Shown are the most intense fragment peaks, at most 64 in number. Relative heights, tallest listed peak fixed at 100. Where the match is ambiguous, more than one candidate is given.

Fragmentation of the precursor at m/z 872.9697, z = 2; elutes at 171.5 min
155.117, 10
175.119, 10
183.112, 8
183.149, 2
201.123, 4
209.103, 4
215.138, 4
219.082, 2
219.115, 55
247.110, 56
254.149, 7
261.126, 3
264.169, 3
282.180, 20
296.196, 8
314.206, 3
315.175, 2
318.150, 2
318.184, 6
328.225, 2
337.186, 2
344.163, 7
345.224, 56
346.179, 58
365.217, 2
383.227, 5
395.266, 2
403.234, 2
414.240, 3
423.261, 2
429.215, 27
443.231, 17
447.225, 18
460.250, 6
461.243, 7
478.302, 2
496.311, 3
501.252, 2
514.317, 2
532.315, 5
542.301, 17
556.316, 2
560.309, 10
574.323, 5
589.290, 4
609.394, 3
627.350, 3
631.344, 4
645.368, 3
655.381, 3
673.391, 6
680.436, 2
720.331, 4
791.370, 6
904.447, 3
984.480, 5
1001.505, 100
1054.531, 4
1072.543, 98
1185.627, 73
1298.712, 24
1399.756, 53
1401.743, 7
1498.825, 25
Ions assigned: 175.119 = y1; 345.224 = y3; 460.250 = y4; 589.290 = y5; 720.331 = y6; 791.370 = y7; 904.447 = y8; 1001.505 = y9; 501.252 = y9²⁺; 1072.543 = y10; 1185.627 = y11; 1298.712 = y12; 1399.756 = y13; 1498.825 = y14; 247.110 = b2; 346.179 = b3; 447.225 = b4; 560.309 = b5; 673.391 = b6; 984.480 = y9-NH3; 1054.531 = y10-H2O; 183.112 = b2-CH4SO; 282.180 = b3-CH4SO; 383.227 = b4-CH4SO; 429.215 = b4-H2O; 496.311 = b5-CH4SO; 542.301 = b5-H2O; 609.394 = b6-CH4SO; 655.381 = b6-H2O; 680.436 = b7-CH4SO; 219.115 = a2; 318.184 = a3; 532.315 = a5; 201.123 = internal VT; 215.138 = internal TL; 296.196 = internal VTL-H2O; 314.206 = internal VTL; 328.225 = internal TLI; 395.266 = internal LIAP
Candidate sequences:
* M(+15.99)VVTLIAPIAMEDGLR	0.99
Modified residues: oxidation on M1; Cleavages seen: 13 of 15; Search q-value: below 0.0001; Organism: Pseudomonas aeruginosa; Observed mass: 1743.925 Da

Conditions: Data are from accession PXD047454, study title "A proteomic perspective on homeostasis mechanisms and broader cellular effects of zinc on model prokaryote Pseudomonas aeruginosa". The material is from Pseudomonas aeruginosa PAO1. Sample details: material: cells; medium: M9 minimal medium; time: 16 h (mid-log phase). Peptides were produced with trypsin as the protease. Instrument used: Q Exactive.